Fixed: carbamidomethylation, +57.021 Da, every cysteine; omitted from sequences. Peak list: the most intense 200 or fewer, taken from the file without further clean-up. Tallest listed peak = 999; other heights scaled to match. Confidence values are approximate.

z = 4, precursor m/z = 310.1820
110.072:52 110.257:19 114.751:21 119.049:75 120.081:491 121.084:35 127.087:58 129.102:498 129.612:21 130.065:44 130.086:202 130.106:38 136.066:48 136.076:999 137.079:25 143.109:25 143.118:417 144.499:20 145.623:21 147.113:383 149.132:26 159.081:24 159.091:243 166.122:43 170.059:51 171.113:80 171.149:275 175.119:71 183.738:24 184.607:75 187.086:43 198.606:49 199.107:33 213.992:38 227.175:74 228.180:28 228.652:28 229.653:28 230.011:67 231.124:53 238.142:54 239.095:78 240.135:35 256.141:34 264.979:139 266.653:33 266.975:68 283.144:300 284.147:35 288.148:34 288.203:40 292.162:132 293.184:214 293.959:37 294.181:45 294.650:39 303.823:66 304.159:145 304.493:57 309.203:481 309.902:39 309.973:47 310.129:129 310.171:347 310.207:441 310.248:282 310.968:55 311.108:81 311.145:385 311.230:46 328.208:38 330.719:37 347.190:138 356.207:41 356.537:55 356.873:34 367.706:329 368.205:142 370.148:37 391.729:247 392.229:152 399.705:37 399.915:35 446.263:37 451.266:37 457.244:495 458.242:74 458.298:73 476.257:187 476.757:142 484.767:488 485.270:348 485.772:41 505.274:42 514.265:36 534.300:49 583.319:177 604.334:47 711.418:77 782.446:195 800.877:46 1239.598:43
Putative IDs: {"AVVWAKHVAEK": "very strong, 99%"}
Mods: none; Calculated monoisotopic mass: 1236.6979 Da; Precursor mass error: +0.8 ppm; Matched intensity: 35%; From protein: Protein sel-1 homolog 3 (SEL1L3, Q68CR1); Residues: 860-870; Precursor neutral mass: 1236.699 Da; Residues whose order the peaks leave open: A1-V2, A9-E10
Annotated peaks: 147.113: y1, 347.190: y3, 446.263: y4, 583.319: y5, 292.162: y5++, 711.418: y6, 356.207: y6++, 782.446: y7, 391.729: y7++, 484.767: y8++, 534.300: y9++, 356.537: y9+++, 171.113: b2, 129.102: y1-H2O, 130.086: y1-NH3, 130.065: y2-NH3++, 476.257: y8-NH3++, 143.118: a2, 110.072: imm(H), 159.091: imm(W), 356.873: y9+++ iso1, 392.229: y7++ iso1, 476.757: y8-NH3++ iso1, 485.270: y8++ iso1, 485.772: y8++ iso2

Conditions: Sample: Homo sapiens. Enzymatic digestion was performed using trypsin. Fragmentation = HCD.